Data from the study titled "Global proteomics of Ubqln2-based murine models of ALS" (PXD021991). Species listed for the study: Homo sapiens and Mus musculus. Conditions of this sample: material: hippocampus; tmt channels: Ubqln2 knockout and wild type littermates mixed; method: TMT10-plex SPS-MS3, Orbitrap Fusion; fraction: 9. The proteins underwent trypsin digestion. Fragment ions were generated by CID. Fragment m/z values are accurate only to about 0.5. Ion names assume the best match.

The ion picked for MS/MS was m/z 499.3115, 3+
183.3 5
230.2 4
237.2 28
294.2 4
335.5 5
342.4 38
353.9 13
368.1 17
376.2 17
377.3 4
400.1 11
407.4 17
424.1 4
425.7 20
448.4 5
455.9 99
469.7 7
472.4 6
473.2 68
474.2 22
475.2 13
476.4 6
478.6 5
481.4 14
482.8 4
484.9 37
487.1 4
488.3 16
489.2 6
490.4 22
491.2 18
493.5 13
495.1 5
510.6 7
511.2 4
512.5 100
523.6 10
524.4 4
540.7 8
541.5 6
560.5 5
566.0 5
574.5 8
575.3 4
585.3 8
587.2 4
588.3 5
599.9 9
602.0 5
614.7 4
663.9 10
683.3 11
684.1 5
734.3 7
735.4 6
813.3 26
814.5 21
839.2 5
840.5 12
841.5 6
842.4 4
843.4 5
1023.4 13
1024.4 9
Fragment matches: [(376.2, "y1 +K(tmt)"), (473.2, "y2 +P"), (237.2, "y2(2+)"), (683.3, "y4 +PL"), (342.4, "y4(2+)"), (400.1, "y5(2+) +D"), (585.3, "b3 +(tmt)-QVQ"), (813.3, "b5 +LD"), (407.4, "b5(2+)"), (1023.4, "b7 +PL"), (512.5, "b7(2+)"), (455.9, "b6(2+) or y6(2+)"), (493.5, "prec-H2O(3+)"), (377.3, "y1 isotope"), (474.2, "y2 isotope"), (684.1, "y4 isotope"), (1024.4, "b7 isotope")]
Suggested sequence: (tmt)-QVQLDPLPK(tmt) (confidence 0.65); or other (confidence 0.35)
Measured neutral mass: 1494.913 Da